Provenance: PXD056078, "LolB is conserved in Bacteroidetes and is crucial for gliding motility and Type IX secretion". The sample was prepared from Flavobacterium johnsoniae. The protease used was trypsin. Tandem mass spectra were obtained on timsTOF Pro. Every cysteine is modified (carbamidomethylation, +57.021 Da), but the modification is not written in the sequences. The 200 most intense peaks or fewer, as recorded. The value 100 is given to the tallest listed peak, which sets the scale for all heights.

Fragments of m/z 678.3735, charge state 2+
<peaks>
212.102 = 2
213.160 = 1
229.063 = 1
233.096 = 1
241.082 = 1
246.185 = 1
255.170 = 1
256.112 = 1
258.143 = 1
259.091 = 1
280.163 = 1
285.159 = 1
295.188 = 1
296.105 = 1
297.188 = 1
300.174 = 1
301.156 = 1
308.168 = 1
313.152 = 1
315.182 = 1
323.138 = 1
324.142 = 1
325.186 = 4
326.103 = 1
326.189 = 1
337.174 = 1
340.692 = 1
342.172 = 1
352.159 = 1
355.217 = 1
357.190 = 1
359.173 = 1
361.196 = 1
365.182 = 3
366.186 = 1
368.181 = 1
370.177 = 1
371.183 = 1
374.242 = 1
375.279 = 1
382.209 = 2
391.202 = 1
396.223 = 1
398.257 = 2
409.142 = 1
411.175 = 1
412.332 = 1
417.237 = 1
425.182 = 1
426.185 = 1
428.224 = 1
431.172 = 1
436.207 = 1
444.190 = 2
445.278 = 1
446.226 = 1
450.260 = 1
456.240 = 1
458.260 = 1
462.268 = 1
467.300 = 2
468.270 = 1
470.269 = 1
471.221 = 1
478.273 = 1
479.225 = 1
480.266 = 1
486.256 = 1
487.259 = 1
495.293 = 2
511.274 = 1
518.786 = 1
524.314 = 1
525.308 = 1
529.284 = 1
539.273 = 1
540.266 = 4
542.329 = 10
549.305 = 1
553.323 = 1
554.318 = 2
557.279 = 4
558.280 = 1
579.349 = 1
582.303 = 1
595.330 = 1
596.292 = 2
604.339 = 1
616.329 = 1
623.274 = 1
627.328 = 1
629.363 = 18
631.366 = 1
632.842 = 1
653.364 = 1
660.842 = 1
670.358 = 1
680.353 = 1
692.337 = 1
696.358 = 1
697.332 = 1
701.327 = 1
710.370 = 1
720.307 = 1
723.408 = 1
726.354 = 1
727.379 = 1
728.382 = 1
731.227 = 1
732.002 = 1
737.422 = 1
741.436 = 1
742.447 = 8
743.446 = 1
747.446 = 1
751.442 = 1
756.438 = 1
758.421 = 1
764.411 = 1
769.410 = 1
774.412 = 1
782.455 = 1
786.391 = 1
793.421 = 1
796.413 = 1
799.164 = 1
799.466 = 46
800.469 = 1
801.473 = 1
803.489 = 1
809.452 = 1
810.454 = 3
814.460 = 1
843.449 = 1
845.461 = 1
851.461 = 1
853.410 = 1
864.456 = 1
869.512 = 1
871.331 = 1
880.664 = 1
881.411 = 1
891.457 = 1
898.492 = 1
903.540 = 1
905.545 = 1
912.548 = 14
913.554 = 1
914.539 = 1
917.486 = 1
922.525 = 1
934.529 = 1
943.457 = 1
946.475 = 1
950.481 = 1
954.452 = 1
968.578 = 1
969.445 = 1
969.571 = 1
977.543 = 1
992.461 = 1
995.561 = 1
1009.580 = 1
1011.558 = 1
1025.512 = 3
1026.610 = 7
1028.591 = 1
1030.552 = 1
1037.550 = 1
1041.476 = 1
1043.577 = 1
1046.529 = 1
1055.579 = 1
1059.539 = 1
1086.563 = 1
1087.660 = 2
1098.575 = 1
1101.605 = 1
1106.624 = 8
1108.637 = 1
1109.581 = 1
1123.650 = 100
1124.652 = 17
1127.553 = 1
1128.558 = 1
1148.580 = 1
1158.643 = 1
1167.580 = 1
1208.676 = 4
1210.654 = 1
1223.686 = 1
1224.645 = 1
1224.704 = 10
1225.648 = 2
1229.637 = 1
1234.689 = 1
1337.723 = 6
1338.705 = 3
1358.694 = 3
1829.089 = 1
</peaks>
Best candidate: MTPNIGISPANLK
ID confidence: secure, 99%
Competing matches: -
Formula: C59H102N16O18S
Theoretical neutral mass: 1354.7279 Da
Precursor error: +3.4 ppm
Intensity explained: 70%
Backbone bonds with an ion: 10 of 12
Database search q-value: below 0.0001
Order taken from the database: N11-K13
Peak annotations: [(1123.650, "y11"), (799.466, "y8"), (629.363, "y6"), (1124.652, "y11 M+1"), (912.548, "y9"), (542.329, "y5"), (1224.704, "y12"), (742.447, "y7"), (1106.624, "y11-NH3"), (1026.610, "y10"), (325.186, "int PNI"), (557.279, "b5"), (212.102, "int PN"), (495.293, "int PNIGI"), (382.209, "int PNIG"), (596.292, "b6-H2O"), (444.190, "b4"), (529.284, "a5"), (539.273, "b5-H2O"), (604.339, "y12-NH3++"), (553.323, "y11-H2O++"), (374.242, "y3"), (558.280, "b5 M+1"), (258.143, "int GIS"), (313.152, "int TPN"), (525.308, "y5-NH3"), (233.096, "b2"), (782.455, "y8-NH3"), (800.469, "y8 M+1"), (315.182, "y6++"), (913.554, "y9 M+1"), (445.278, "y4"), (326.189, "int PNI M+1"), (796.413, "b8-H2O"), (285.159, "int NIG"), (1009.580, "y10-NH3"), (727.379, "b7"), (396.223, "int PANL"), (743.446, "y7 M+1"), (728.382, "b7 M+1")]
Likely interfering peptide: GSEIVLIGQPDVK/2 at m/z 677.88, with y4 458.260, b5 486.256, y8 869.512, y9 968.578, b11 1109.581